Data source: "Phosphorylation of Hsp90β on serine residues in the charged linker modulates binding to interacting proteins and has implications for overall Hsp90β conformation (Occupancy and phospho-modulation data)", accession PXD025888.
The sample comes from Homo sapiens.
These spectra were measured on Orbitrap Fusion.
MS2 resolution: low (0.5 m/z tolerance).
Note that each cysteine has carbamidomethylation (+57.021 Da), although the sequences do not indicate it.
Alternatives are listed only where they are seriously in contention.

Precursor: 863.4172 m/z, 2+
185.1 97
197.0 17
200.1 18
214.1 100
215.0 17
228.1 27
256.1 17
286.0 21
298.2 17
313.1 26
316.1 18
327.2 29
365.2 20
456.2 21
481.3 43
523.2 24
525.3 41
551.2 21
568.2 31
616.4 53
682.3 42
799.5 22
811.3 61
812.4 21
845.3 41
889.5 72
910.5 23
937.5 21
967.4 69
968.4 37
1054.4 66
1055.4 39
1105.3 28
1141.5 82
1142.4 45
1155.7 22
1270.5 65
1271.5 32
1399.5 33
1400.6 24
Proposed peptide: VNLEESSGVENSPAGAR(+10.01) - 0.99
Molecular formula: C63[13C]6H114N18[15N]4O29
Calculated mass: 1724.8205 Da
Bond coverage: 14 of 16
Source protein: Sec1 family domain-containing protein 1 (SCFD1, Q8WVM8)
Location: 292-308
Identified fragments: 185.1 y1; 256.1 y2; 313.1 y3; 481.3 y5; 568.2 y6; 682.3 y7; 811.3 y8; 910.5 y9; 967.4 y10; 1054.4 y11; 1141.5 y12; 1270.5 y13; 1399.5 y14; 214.1 b2; 327.2 b3; 456.2 b4; 551.2 y6-NH3; 197.0 b2-NH3; 812.4 y8+i; 968.4 y10+i; 1055.4 y11+i; 1142.4 y12+i; 1271.5 y13+i; 1400.6 y14+i